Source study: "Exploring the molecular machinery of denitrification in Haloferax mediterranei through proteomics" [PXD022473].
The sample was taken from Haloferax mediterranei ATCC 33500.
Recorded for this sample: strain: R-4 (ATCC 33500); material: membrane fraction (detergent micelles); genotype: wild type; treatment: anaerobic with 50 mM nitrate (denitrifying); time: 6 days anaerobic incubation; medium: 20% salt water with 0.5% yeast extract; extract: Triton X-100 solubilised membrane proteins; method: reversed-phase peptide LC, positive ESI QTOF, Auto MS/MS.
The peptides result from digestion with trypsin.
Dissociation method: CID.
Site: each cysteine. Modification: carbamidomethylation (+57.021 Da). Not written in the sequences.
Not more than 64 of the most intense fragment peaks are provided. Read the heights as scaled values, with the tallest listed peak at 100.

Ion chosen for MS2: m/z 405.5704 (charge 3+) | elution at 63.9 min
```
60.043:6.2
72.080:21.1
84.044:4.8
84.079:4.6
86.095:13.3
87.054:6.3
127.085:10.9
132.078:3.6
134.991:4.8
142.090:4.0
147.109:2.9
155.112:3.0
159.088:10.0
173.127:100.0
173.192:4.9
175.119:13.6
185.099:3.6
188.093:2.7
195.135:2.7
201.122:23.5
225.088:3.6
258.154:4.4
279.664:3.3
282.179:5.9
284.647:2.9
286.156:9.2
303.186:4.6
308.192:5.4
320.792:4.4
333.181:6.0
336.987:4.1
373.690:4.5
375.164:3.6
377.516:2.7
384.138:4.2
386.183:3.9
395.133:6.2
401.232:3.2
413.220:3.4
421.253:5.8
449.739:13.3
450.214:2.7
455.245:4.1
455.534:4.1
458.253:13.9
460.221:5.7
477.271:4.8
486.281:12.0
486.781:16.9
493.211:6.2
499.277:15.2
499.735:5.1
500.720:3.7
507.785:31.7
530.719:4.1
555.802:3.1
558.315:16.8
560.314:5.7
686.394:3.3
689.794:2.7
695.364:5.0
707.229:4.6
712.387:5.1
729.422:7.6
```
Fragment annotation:
- imm. V, 72.080
- imm. L/I, 86.095
- a2, 173.127
- y1, 175.119
- b2, 201.122
- y4++, 279.664
- b3-H2O, 282.179
- internal VW, 286.156
- y3, 421.253
- y6-NH3++, 449.739
- y6++, 458.253
- b4, 486.281
- y7-NH3++, 499.277
- y7++, 507.785
- y4, 558.315
- y5-NH3, 712.387
- y5, 729.422
Proposed peptide: SIVWK[+43.0058]HVFR (strong, 90%)
Modifications: carbamylation on K5
Elemental formula: C58H87N17O12
Precursor mass error: +14.3 ppm
Intensity explained: 58%
Neutral mass: 1213.689 Da
Order not fixed by the main ion series: S1-I2, V7-F8